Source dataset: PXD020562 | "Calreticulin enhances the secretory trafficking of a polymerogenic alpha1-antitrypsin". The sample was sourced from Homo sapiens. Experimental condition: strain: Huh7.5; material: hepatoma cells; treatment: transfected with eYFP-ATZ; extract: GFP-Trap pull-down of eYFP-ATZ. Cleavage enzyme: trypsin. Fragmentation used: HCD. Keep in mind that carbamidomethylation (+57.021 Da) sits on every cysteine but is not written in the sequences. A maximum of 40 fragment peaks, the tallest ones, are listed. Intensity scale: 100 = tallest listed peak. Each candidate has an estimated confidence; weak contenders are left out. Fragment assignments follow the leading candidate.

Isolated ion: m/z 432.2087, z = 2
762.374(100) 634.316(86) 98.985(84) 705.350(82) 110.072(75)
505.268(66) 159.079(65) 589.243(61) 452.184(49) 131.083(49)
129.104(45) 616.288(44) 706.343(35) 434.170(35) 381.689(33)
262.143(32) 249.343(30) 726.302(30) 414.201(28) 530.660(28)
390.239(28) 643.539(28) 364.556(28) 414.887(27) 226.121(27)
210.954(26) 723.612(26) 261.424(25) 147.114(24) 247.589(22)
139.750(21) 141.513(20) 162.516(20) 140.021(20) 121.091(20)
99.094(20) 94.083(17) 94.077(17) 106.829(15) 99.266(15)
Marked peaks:
m/z 147.114: y1 +K
m/z 262.143: y2 +D
m/z 390.239: y3 +K
m/z 505.268: y4 +D
m/z 634.316: y5 +E
m/z 705.350: y6 +A
m/z 762.374: y7 +G
m/z 381.689: y7 2+
m/z 159.079: b2 +TG
m/z 129.104: y1-H2O
m/z 131.083: a2
Best match: TGAEDKDK
Confidence in the match: 0.99
Could also be: n/a
Elemental formula: C34H58N10O16
Calculated monoisotopic mass: 862.4032 Da
Precursor error: -0.4 ppm
Intensity explained: 40%
Bonds covered: 7 of 7
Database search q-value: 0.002
Measured neutral mass: 862.403 Da
Peptide ends: one end was not made by the enzyme
Residues the ladder does not order: none